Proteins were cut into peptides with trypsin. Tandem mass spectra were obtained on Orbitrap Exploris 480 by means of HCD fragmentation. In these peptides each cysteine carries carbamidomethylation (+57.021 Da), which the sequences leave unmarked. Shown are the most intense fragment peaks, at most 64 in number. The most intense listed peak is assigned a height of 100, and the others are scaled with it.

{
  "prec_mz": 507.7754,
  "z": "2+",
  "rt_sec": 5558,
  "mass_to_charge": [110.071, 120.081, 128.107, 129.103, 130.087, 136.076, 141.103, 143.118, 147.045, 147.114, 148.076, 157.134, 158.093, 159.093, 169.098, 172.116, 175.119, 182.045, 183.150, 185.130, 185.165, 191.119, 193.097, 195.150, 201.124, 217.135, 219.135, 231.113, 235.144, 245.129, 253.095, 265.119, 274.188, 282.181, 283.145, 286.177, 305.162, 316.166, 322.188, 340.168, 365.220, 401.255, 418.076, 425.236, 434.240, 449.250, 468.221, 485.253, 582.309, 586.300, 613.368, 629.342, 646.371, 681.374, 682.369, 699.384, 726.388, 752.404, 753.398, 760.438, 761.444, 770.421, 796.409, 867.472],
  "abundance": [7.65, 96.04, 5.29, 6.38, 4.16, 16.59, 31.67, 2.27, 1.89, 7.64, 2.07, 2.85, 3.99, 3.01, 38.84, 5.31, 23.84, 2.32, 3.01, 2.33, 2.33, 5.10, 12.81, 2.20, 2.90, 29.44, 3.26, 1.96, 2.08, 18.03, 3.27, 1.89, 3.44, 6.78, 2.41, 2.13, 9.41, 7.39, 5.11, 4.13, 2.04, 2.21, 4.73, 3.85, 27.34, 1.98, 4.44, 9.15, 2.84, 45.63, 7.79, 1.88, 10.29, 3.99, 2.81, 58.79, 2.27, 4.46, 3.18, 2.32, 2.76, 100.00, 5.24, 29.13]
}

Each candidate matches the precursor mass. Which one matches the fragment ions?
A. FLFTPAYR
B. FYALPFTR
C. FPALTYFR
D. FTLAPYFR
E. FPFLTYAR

C - FPALTYFR. In terms of matched b and y ions, the counts are 3 for A, 3 for B, 10 for C, 6 for D and 5 for E.

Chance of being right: 0.99
Interpreted peaks: 120.08 -> imm. F, 136.08 -> imm. Y, 141.10 -> internal-PA-CO, 157.13 -> internal-AL-CO, 158.09 -> y1-NH3+, 169.10 -> internal-PA, 175.12 -> y1+, 185.13 -> internal-AL, 217.14 -> a2+, 245.13 -> b2+, 265.12 -> internal-TY, 282.18 -> internal-PAL, 286.18 -> internal-ALT, 305.16 -> y2-NH3+, 316.17 -> b3+, 322.19 -> y2+, 425.24 -> y7-H2O++, 434.24 -> y7++, 468.22 -> y3-NH3+, 485.25 -> y3+, 586.30 -> y4+, 681.37 -> y5-H2O+, 699.38 -> y5+, 752.40 -> y6-H2O+, 753.40 -> y6-NH3+, 770.42 -> y6+, 867.47 -> y7+